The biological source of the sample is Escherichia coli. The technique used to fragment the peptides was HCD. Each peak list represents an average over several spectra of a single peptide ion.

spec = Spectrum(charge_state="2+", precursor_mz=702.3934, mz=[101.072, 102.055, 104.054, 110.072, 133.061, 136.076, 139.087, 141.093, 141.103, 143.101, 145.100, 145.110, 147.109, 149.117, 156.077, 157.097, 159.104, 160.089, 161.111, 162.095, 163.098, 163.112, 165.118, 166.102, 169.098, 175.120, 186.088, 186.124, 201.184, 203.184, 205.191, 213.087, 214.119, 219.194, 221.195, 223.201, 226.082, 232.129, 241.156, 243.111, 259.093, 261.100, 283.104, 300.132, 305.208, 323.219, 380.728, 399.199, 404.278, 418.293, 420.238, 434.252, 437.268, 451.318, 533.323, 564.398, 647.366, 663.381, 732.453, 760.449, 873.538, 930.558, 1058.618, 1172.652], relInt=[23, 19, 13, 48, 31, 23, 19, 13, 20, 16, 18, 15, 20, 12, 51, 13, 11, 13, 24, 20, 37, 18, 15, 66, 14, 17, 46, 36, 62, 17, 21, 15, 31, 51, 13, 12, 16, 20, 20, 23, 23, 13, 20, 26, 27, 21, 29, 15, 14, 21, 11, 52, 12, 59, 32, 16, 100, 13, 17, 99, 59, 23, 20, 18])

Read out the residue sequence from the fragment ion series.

The precursor at m/z 702.3934 with charge 2+ has a neutral mass of 1402.772 Da.

b ladder, read from the N-terminal end, beginning with a proton (1.007):
b1 434.252: +433.245 = E with the terminal +304.21
b2 533.323: +99.071 = V
b3 647.366: +114.043 = N
b4 760.449: +113.083 = L/I
b5 873.538: +113.089 = L/I
b6 930.558: +57.020 = G
b7 1058.618: +128.060 = Q
b8 1172.652: +114.034 = N
Remainder from the last b ion to MH+ minus water: 213.12 = tentatively G + R, or N + V, order unknown

Putting the steps together: (itraq8)-EVNLLGQN[213.12 Da]. This is not a full sequence. L is written for L/I.

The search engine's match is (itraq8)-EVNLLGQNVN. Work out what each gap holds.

VN weighs 213.111, for the gap of 213.12.
Its calculated mass is 1402.772 Da, and the precursor gives 1402.772.

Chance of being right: 99%
Labelled peaks:
101.07: imm(Q)
102.06: imm(E)
133.06: y_1+
214.12: y_2-H2O+
232.13: y_2+
300.13: internal-GQN
305.21: whole tag
399.20: internal-GQNV
434.25: b_1+
533.32: b_2+
647.37: b_3+
732.45: a_4+
760.45: b_4+
873.54: b_5+
930.56: b_6+
1058.62: b_7+
1172.65: b_8+